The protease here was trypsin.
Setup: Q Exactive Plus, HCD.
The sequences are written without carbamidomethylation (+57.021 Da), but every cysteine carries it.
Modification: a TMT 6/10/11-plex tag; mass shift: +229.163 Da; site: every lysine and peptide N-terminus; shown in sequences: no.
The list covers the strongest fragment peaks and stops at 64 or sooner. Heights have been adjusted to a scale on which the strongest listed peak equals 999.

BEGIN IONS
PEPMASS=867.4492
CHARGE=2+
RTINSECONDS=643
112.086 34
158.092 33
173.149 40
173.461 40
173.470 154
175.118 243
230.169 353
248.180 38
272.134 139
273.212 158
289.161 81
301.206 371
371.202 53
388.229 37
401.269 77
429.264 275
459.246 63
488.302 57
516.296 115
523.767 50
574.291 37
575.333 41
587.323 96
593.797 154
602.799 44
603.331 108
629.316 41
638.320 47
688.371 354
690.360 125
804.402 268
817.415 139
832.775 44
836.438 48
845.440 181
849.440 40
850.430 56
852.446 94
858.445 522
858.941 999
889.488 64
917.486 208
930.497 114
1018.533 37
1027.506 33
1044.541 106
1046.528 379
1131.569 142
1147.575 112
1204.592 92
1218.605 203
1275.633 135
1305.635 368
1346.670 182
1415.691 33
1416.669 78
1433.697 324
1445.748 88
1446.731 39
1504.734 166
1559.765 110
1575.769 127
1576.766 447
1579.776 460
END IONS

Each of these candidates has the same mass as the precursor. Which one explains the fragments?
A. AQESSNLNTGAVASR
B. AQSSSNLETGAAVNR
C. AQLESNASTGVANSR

B. Match counts for b and y ions: 6 for A, 25 for B and 8 for C.

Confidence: high
Annotation: 175.12 = y1, 289.16 = y2, 388.23 = y3, 587.32 = y6, 688.37 = y7, 817.42 = y8, 930.50 = y9, 1044.54 = y10, 1131.57 = y11, 1218.61 = y12, 1305.64 = y13, 1433.70 = y14, 301.21 = b1, 429.26 = b2, 516.30 = b3, 603.33 = b4, 690.36 = b5, 804.40 = b6, 917.49 = b7, 1046.53 = b8, 1147.58 = b9, 1204.59 = b10, 1275.63 = b11, 1346.67 = b12, 1445.75 = b13, 158.09 = y1-NH3, 272.13 = y2-NH3, 371.20 = y3-NH3, 1027.51 = y10-NH3, 1415.69 = y14-H2O, 1416.67 = y14-NH3, 273.21 = a1, 401.27 = a2, 488.30 = a3, 575.33 = a4, 889.49 = a7, 1018.53 = a8, 858.45 = prec-H2O^2, 858.94 = prec-NH3^2, 112.09 = imm. R-NH3, 230.17 = intact tag